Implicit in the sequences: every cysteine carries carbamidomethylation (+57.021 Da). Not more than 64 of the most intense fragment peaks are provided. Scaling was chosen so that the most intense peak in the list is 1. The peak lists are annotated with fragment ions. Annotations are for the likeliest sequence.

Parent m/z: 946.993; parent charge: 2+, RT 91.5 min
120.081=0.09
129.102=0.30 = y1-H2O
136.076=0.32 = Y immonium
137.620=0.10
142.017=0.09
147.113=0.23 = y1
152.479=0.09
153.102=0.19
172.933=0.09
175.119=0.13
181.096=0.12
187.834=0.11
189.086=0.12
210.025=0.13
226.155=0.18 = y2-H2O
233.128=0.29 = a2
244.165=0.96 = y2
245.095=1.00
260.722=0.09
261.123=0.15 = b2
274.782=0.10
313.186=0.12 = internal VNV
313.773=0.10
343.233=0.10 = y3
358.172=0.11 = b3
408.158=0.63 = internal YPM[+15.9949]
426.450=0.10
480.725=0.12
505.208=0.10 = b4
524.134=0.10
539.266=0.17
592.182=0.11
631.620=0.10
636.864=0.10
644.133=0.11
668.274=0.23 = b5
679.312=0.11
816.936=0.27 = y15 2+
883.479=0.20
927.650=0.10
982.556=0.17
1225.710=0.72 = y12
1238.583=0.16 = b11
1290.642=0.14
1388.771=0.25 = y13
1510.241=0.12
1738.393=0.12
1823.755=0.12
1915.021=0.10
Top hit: PYPM[+15.9949]YPATTSLVNVVPK (prob. 99%)
Molecular formula: C88H137N19O25S | Species: Homo sapiens | Neutral mass: 1891.971 Da

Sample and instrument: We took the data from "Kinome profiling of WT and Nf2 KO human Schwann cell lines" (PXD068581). The sample was taken from Homo sapiens. Experimental condition: strain: hTERT ipn02.3 2lambda Schwann cell line; material: cultured Schwann cells; genotype: NF2 knockout; clone: NF2 knockout clone 3; medium: DMEM with 10% fetal bovine serum; extract: multiplexed kinase inhibitor bead (MIB) enrichment. Digest: trypsin. Measured on Q Exactive HF (HCD).